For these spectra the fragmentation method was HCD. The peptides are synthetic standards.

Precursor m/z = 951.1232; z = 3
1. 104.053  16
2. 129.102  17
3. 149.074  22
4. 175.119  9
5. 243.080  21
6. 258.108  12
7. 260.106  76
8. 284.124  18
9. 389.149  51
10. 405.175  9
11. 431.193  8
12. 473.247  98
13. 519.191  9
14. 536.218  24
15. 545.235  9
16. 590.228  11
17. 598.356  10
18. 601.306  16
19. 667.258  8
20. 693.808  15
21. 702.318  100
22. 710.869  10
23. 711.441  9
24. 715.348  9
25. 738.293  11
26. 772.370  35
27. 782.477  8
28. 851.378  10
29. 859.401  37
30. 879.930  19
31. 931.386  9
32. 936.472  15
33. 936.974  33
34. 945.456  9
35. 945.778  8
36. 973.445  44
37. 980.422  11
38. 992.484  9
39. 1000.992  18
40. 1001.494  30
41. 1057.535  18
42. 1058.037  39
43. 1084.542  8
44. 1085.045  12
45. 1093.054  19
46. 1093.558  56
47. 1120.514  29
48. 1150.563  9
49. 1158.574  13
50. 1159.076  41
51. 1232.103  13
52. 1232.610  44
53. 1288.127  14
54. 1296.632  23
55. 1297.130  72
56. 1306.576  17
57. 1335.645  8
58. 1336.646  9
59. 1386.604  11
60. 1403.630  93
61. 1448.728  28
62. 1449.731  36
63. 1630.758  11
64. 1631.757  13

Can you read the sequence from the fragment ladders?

The precursor ion (m/z 951.1232, charge 3+) has a neutral mass of 2850.348 Da.

The y series is read from the C-terminus and starts from water plus a proton (19.018):
y1 175.119: +156.101 = R
y(n) 473.247: +298.128 = residues not identified by this step
y(n) 601.306: +128.059 = Q
y(n) 715.348: +114.042 = N
y(n) 772.370: +57.022 = G
y(n) 859.401: +87.031 = S
y(n) 973.445: +114.044 = N
y(n) 1120.514: +147.069 = F
y(n) 1306.576: +186.062 = tentatively W, or A + D, or E + G, order unknown
y(n) 1403.630: +97.054 = P
y(n) 1630.758: +227.128 = tentatively A + R, or L/I + N, or Q + V, order unknown
From the end of the y ladder to the whole peptide (MH+): 1220.60 = residues not identified by this step

b ladder as read from the N-terminus, with a proton (1.007) as the base:
b2 260.106: +259.099 = tentatively C(+57.02) + V, or M + Q, order unknown
b3 389.149: +129.043 = E
b4 536.218: +147.069 = F
b5 667.258: +131.040 = M
b6 738.293: +71.035 = A
b7 851.378: +113.085 = L/I
b8 980.422: +129.044 = E
b(n) 1335.645: +355.223 = residues not identified by this step
b(n) 1448.728: +113.083 = L/I

Between the cleavages of b 980.422 and y 1630.758, by the precursor mass: 241.18 = tentatively K + L/I, order unknown
Between the cleavages of b 1335.645 and y 1630.758, by the precursor mass: 114.04 = N

These steps get as far as [259.099]EFMALE[241.18]NLP[186.062]FNSGNQ[298.128]R, leaving the gaps open. L stands for leucine or isoleucine, which have the same mass.

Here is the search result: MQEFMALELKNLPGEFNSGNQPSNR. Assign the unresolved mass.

Gap 259.099 -> MQ (259.099)
Gap 241.18 -> LK (241.179)
Gap 186.062 -> GE (186.064)
Gap 298.128 -> PSN (298.128)
The peptide's calculated mass is 2850.343 Da.

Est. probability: 99%
Annotated peaks:
imm M: 104.053
y1: 175.119
b2-NH3: 243.080
int(QE): 258.108
b2: 260.106
int(PGE): 284.124
b3: 389.149
int(QEF): 405.175
int(PGEF): 431.193
y4: 473.247
b4-NH3: 519.191
b4: 536.218
int(PGEFN): 545.235
y5: 601.306
b5: 667.258
y13-NH3++: 693.808
y13++: 702.318
y6: 715.348
b6: 738.293
y7: 772.370
b7: 851.378
y8: 859.401
y16++: 879.930
y17++: 936.472
y17++ M+1: 936.974
y9: 973.445
b8: 980.422
y18-NH3++: 992.484
y18++: 1000.992
y18++ M+1: 1001.494
y19++: 1057.535
y19++ M+1: 1058.037
y20-NH3++: 1084.542
y20-NH3++ M+1: 1085.045
y20++: 1093.054
y10: 1120.514
y21++: 1158.574
y22++: 1232.103
y23-NH3++: 1288.127
y23++: 1296.632
y12: 1306.576
b11: 1335.645
b11 M+1: 1336.646
y13-NH3: 1386.604
y13: 1403.630
b12: 1448.728
b12 M+1: 1449.731
y15: 1630.758
y15 M+1: 1631.757